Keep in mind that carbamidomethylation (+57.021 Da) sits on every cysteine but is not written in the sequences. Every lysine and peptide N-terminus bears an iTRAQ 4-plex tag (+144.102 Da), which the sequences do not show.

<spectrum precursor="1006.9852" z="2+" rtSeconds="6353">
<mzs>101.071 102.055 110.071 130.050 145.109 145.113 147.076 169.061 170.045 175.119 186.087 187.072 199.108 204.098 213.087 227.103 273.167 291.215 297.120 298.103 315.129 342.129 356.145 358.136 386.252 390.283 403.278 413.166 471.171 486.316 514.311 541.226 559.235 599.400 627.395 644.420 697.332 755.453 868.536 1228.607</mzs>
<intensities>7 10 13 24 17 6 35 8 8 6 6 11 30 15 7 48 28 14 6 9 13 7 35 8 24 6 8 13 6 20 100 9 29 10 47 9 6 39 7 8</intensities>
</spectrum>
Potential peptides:
1. QLQIQIDNQNDPEEGQ 99%
Modifications: only the fixed ones
Elemental formula: C80[13C]3H133N24[15N]O33
Precursor error: -0.5 ppm
Explained intensity: 85%
Protein match: G-protein coupled receptor-associated sorting protein 2 (Gprasp2, Q8BUY8)
Protein positions: 811-826
Order taken from the database: D7-D11, P12-E14
Fragment ions:
b3: 514.311
internal PE: 227.103
b4: 627.395
b5: 755.453
y1: 147.076
internal PEE: 356.145
internal PE-CO: 199.108
y5: 559.235
b1: 273.167
b2: 386.252
y1-NH3: 130.050
a3: 486.316
whole tag: 145.109
y2: 204.098
internal PEEG: 413.166
y3-H2O: 315.129
y2-NH3: 187.072
imm E: 102.055
a4: 599.400
y5-H2O: 541.226
internal DNQ: 358.136
internal DP: 213.087
b6: 868.536
internal DPE: 342.129
imm Q: 101.071
internal DPEE: 471.171
y2-H2O: 186.087

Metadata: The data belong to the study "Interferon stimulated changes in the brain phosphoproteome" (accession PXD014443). The sample comes from Mus musculus. Experimental condition: material: primary astrocytes; extract: singly phosphorylated peptides; fraction: 2. Proteins were cut into peptides with trypsin. Measured on Q Exactive.